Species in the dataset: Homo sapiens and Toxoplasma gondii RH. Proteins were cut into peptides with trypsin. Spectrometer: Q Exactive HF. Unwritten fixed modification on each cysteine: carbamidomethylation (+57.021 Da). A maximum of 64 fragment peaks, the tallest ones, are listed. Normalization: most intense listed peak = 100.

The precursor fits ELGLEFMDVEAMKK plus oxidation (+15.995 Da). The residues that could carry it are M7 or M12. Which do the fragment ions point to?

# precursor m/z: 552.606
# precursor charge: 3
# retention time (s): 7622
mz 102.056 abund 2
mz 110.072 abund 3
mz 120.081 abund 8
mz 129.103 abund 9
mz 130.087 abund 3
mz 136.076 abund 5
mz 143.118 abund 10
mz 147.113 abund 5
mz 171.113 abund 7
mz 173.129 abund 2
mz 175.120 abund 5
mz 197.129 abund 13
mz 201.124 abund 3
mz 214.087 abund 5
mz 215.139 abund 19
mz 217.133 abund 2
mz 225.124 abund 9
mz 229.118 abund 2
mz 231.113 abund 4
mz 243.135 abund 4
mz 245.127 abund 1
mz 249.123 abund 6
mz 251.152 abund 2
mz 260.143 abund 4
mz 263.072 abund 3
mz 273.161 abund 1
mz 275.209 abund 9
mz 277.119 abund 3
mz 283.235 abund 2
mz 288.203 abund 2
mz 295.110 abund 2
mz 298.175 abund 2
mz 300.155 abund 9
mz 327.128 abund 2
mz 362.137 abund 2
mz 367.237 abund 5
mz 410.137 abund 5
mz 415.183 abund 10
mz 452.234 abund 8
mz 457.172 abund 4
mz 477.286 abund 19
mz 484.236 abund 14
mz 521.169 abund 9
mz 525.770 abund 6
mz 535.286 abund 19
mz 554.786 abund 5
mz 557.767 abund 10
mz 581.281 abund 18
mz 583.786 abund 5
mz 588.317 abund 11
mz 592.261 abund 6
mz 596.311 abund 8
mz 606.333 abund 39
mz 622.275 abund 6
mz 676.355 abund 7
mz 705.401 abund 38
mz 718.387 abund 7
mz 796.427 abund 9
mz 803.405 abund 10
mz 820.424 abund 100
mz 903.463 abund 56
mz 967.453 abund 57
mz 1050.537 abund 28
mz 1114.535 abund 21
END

The modification is assigned to M7: ELGLEFM[Oxidation]DVEAMKK. The site that agrees with y5 at 606.333, y6 at 705.401 and y7 at 820.424 is M7 and not M12.

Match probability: 99%
Matched peaks:
102.056 → a1
120.081 → immonium F
129.103 → y1-H2O
130.087 → y1-NH3
143.118 → internal LG-CO
147.113 → y1
171.113 → internal LG
201.124 → internal VE-CO
215.139 → a2
225.124 → b2-H2O
229.118 → internal VE
243.135 → b2
249.123 → internal EF-CO
260.143 → internal MK
263.072 → internal M[Oxidation]D
275.209 → y2
277.119 → internal EF
295.110 → internal FM[Oxidation]
300.155 → b3
362.137 → internal M[Oxidation]DV
410.137 → internal FM[Oxidation]D
415.183 → internal DVEA
452.234 → y8-CH4SO++
477.286 → y4
484.236 → y8++
525.770 → y9-CH4SO++
557.767 → y9++
588.317 → y5-H2O
606.333 → y5
705.401 → y6
803.405 → y7-NH3
820.424 → y7
903.463 → y8-CH4SO
967.453 → y8
1050.537 → y9-CH4SO
1114.535 → y9